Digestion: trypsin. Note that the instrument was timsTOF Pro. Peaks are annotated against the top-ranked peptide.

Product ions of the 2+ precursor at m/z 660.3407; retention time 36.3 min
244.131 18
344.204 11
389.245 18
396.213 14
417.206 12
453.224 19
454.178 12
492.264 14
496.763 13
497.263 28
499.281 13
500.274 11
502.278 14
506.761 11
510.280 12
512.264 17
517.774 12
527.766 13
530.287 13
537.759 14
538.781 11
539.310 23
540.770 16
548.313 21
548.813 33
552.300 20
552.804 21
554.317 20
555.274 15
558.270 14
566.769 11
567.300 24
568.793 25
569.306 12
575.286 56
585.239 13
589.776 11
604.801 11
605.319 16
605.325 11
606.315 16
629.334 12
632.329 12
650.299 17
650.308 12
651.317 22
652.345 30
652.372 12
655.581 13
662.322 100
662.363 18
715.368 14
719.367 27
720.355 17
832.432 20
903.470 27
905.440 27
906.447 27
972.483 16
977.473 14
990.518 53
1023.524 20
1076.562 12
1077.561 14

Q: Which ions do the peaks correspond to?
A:
- y3+ +IEK, 389.245
- y5+ +SE, 605.319
- y6+ +N, 719.367
- y7+ +L, 832.432
- y8+ +A, 903.470
- y9+ +S, 990.518
- y10++ +I, 552.300
- b4+, 417.206
- b7+ +ALN, 715.368
- y4-H2O+, 500.274
- y9-H2O+, 972.483
- y10++ 13C, 552.804

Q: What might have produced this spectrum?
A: SEISALNSEIEK (high)

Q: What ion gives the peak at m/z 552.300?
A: That peak, m/z 552.300, is y10++: the last 10 residues (ISALNSEIEK), charge 2+.

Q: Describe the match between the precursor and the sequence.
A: By calculation the m/z is 660.3381, which means an error of +4.0 ppm.

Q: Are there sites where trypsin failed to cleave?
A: None were missed.

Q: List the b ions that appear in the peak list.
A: b4 and b7.